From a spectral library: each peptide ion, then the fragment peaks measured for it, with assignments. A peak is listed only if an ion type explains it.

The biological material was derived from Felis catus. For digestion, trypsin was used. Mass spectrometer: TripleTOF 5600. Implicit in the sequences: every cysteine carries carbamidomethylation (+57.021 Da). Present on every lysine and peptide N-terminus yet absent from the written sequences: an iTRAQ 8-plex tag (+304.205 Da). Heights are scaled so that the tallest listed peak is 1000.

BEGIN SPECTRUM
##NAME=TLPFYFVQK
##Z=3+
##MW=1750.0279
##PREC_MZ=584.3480
 Product m/z        Abund        label
--------------------------------------
     136.077         1000       imm(Y)
     305.211          234   intact tag
     406.255          434           b1
     451.316          689           y1
     501.341          227       b2-H2O
     519.348          929           b2
     562.341          151       y2-NH3
     579.385          137           y2
     616.396          152           b3
     763.467          759           b4
     926.541          439           b5
END SPECTRUM
ID confidence: firm, 99%

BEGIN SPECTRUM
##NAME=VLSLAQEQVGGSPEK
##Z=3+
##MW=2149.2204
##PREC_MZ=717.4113
 Product m/z        Abund        label
--------------------------------------
     305.211          260   intact tag
     376.287          231           a1
     404.278          770           b1
     451.319         1000           y1
     517.367          422           b2
     580.360          439           y2
     586.384          538       b3-H2O
     604.391          770           b3
     677.408          540           y3
     788.513          674           b5
     878.481          932           y6
     916.582          741           b6
    1045.602          347           b7
    1173.695          278           b8
END SPECTRUM
ID confidence: firm, 99%

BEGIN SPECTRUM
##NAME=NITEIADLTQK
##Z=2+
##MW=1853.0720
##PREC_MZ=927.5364
 Product m/z        Abund        label
--------------------------------------
     419.249         1000           b1
     451.310          435           y1
     504.342          288           a2
     532.330          453           b2
     579.380          182           y2
     633.399          228           b3
     762.425          684           b4
     793.516          259           y4
     875.512          411           b5
     918.536          201 parent-H2O^2
     946.555          350           b6
     979.571          193           y6
    1061.578          444           b7
    1092.675          140           y7
    1174.667          216           b8
    1275.724          157           b9
    1322.744          232           y9
    1435.829          301          y10
END SPECTRUM
ID confidence: firm, 99%

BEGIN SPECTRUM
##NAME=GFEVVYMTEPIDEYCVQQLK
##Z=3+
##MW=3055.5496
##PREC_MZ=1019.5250
 Product m/z        Abund        label
--------------------------------------
     136.074          246       imm(Y)
     451.315          625           y1
     455.215          475     int EPID
     564.401          734           y2
     638.336          443           b3
     737.405         1000           b4
     820.513          253           y4
     836.481          878           b5
     999.551          596           b6
    1079.622          446           y6
    1130.572          425           b7
    1360.677          542           b9
END SPECTRUM
ID confidence: firm, 99%

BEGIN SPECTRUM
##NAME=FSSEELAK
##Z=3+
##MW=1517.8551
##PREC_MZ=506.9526
 Product m/z        Abund        label
--------------------------------------
     102.055          260       imm(E)
     374.231          573     y4-NH3^2
     451.320         1000           y1
     522.347          629           y2
     626.344          640           b3
     755.387          703           b4
     884.440          279           b5
END SPECTRUM
ID confidence: good, 90%